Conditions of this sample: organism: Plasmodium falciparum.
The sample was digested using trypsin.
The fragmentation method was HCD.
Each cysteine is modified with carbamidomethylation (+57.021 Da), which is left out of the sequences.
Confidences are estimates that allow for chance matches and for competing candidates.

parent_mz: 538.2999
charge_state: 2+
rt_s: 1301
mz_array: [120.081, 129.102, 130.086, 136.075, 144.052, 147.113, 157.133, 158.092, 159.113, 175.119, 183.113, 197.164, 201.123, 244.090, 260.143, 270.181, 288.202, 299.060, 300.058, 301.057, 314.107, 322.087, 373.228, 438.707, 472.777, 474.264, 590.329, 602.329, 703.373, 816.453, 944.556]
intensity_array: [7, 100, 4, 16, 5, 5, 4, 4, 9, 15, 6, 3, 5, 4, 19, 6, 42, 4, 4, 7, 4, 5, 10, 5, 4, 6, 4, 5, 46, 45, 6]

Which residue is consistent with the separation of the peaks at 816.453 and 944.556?
With a residue mass of 128.095, lysine (K) matches the gap of 128.103.

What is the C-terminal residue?
Arginine, R.

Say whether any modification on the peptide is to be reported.
No, nothing to report.

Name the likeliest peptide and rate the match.
MKITQADLR, 0.99

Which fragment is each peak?
158.092 -> y1-NH3, 175.119 -> y1, 260.143 -> b2, 288.202 -> y2, 373.228 -> b3, 472.777 -> y8 2+, 474.264 -> y4, 602.329 -> b5, 703.373 -> y6, 816.453 -> y7, 944.556 -> y8

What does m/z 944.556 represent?
Assignment for m/z 944.556: y8, i.e. the last 8 residues (KITQADLR), charge 1+.

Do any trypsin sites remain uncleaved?
Total missed: 1 (after K2).

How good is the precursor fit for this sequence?
Referenced to the computed m/z of 538.3001, the error is -0.3 ppm.

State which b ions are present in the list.
b2, b3 and b5.